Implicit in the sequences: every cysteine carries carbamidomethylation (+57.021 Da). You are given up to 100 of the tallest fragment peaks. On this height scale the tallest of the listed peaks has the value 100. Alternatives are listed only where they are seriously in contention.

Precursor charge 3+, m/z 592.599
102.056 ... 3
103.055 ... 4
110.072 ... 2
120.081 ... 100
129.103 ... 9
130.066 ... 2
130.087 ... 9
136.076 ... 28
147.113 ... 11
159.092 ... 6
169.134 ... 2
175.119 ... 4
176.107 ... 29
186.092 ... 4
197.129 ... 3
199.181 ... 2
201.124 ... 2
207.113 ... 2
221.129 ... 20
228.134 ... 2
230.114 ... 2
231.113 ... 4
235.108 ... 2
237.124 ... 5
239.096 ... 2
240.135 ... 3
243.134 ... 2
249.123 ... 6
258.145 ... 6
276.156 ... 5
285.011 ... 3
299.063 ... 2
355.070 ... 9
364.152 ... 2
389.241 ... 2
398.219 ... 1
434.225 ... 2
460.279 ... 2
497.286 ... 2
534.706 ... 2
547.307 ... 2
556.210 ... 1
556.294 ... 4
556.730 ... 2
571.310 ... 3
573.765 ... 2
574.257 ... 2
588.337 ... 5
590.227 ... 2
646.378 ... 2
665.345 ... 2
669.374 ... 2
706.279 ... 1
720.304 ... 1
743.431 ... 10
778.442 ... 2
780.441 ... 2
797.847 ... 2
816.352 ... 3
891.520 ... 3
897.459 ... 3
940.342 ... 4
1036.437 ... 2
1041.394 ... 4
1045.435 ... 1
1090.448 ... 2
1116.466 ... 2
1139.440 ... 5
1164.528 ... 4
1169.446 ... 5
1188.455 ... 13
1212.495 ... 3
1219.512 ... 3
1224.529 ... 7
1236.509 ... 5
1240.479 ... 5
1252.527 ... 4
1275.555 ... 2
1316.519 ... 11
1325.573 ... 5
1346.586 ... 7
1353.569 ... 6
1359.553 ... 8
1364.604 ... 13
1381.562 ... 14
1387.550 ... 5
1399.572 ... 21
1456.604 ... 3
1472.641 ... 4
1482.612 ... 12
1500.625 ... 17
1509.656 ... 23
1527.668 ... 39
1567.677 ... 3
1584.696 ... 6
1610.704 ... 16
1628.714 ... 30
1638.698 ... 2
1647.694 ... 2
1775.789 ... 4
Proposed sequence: FTYAEIYFDQAIEK + a calcium ion in place of two protons (+37.947 Da) (site open), probability 0.90
Assignments: 102.056 imm(E), 120.081 imm(F), 129.103 y1-H2O, 130.066 y2-NH3^2, 130.087 y1-NH3, 136.076 imm(Y), 147.113 y1, 207.113 int. YA-CO, 221.129 a2, 231.113 b2-H2O, 235.108 int. YA, 243.134 int. IE, 249.123 b2, 258.145 y2-H2O, 276.156 y2, 389.241 y3, 460.279 y4, 571.310 y5-NH3, 588.337 y5, 1188.455 b9, 1275.555 y10-H2O, 1316.519 b10, 1346.586 y11-H2O, 1359.553 a11, 1364.604 y11, 1387.550 b11, 1472.641 a12, 1482.612 b12-H2O, 1500.625 b12, 1509.656 y12-H2O, 1527.668 y12, 1610.704 y13-H2O, 1628.714 y13, 1775.789 precursor

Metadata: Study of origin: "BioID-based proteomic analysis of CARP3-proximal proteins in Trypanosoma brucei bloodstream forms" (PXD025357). The sample was obtained from Trypanosoma brucei. Sample details: material: cells; time: bloodstream form. Proteolytic enzyme: trypsin. Note that the instrument was Q Exactive. Processing: isotope clusters collapsed and converted to charge 1; other peaks left as measured.